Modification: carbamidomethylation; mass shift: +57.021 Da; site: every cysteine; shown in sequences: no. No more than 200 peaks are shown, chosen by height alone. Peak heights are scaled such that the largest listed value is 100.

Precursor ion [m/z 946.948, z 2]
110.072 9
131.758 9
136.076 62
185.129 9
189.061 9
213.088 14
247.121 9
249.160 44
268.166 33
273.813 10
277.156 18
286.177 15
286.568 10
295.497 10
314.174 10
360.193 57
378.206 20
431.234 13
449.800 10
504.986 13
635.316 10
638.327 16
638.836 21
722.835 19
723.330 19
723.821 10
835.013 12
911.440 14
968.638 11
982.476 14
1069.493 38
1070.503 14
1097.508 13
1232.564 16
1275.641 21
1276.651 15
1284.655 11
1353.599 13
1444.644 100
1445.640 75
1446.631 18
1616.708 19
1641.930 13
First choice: YLTAPDYSAFETDIMR
P(correct): 0.99
Mods: none
Share of listed intensity explained: 68%
Backbone bonds with an ion: 8 of 15
Order taken from the database: Y1-L2, P5-D6, F10-E11, T12-R16
Annotated peaks:
ion	m/z
y5	635.316
y7 +FE	911.440
y8 +A	982.476
y9 +S	1069.493
y10 +Y	1232.564
y12 +PD	1444.644
y12^2	722.835
y14 +TA	1616.708
b2 +YL	277.156
b3 +T	378.206
b3-H2O	360.193
b4-H2O	431.234
a2	249.160
int PD	213.088
int LTA-H2O	268.166
int LTA	286.177
Y immonium	136.076
y12^2 isotope	723.330
y9 isotope	1070.503
y12 isotope	1445.640

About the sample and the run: Source organism: Homo sapiens. Sample conditions: method: Q Exactive, LC-MS/MS. MS/MS fragmentation: HCD.